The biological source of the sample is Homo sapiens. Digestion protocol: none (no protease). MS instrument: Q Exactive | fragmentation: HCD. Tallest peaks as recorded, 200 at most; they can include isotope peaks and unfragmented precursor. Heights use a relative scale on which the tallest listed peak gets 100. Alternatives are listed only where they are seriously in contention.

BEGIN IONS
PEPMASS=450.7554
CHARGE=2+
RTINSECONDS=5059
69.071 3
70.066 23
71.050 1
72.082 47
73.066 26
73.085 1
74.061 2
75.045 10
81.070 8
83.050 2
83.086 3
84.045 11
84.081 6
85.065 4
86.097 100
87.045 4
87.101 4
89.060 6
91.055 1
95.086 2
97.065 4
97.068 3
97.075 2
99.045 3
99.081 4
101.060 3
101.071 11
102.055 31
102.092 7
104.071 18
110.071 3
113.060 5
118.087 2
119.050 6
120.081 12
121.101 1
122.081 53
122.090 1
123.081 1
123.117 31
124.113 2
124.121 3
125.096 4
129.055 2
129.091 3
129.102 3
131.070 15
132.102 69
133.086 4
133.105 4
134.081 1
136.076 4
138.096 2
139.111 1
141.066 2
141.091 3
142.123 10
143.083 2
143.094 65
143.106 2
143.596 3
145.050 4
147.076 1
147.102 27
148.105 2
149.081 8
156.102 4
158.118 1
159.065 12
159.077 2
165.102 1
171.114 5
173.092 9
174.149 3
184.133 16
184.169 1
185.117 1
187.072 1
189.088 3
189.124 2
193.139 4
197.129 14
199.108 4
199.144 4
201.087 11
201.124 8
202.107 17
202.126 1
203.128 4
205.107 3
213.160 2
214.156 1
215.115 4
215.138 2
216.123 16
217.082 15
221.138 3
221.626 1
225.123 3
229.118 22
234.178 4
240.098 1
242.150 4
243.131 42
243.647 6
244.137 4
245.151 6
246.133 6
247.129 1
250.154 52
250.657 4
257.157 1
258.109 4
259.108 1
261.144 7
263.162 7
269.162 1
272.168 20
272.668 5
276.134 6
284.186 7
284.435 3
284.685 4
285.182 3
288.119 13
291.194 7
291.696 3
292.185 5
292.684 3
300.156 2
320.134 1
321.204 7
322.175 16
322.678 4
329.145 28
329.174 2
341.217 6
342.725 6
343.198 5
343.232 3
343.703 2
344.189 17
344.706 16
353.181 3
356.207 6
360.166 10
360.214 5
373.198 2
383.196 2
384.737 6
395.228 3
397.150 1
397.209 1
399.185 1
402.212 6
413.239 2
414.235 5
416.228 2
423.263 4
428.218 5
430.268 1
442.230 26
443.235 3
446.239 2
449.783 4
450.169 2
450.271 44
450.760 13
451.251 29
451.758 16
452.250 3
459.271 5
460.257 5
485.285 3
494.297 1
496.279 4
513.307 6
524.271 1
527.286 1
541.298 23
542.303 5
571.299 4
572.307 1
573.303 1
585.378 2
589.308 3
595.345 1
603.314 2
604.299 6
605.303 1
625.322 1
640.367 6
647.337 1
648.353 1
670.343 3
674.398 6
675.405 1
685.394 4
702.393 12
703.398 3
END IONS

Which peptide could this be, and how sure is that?
AEQLVVEL
Reliability: 98%

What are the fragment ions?
72.082 = Imm-V | 73.085 = Imm-V 13C | 84.045 = Imm-E-18 | 86.097 = Imm-L/I | 87.101 = Imm-L/I 13C | 101.071 = Imm-Q | 102.055 = Imm-E | 132.102 = y1 | 133.105 = y1 13C | 173.092 = a2 | 201.087 = b2 | 243.131 = y2-18 | 244.137 = y2-18 13C | 261.144 = y2 | 329.145 = b3 | 341.217 = internal QLV | 360.214 = y3 | 414.235 = a4 | 442.230 = b4 | 443.235 = b4 13C | 513.307 = a5 | 524.271 = b5-17 | 541.298 = b5 | 542.303 = b5 13C | 640.367 = b6

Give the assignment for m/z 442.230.
m/z 442.230 is assigned as b4, that is, the first 4 residues (AEQL), charge 1+.

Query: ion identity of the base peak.
It is Imm-L/I at m/z 86.097: the immonium ion of leucine or isoleucine.

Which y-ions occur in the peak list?
y1, y2 and y3.

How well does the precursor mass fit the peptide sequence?
Using the theoretical m/z of 450.7555, one obtains an error of -0.2 ppm.